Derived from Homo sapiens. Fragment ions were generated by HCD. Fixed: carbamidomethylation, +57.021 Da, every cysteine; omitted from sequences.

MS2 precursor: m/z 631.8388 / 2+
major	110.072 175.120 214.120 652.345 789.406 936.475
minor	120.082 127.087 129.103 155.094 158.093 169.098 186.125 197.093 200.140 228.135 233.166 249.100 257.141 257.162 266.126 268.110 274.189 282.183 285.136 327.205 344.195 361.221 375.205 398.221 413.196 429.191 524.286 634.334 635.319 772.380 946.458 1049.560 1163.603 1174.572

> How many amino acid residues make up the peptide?
It contains 10 residues.

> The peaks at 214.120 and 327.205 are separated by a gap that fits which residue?
The peaks are 113.085 apart, matching leucine or isoleucine (L/I) with residue mass 113.084.

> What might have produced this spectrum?
VNIFHQYSVR
Match probability: 0.99

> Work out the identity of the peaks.
b2 214.120
y6 789.406
y7 936.475
y5 652.345
H immonium 110.072
y1 175.120
int(NI-CO) 200.140
y4 524.286
b2-NH3 197.093
int(FH) 285.136
b3 327.205
int(HQ) 266.126
F immonium 120.082
y8 1049.560
y3 361.221
a2 186.125
int(NI) 228.135
int(FHQ) 413.196
y5-NH3 635.319
int(FH-CO) 257.141
y6-NH3 772.380
y5-H2O 634.334
y1-NH3 158.093
y2 274.189
y2-NH3 257.162
y9 1163.603
int(IFH) 398.221
y3-NH3 344.195
int(NIF) 375.205
int(HQY) 429.191

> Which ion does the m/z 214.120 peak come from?
The m/z 214.120 peak is b2, meaning the first 2 residues (VN), charge 1+.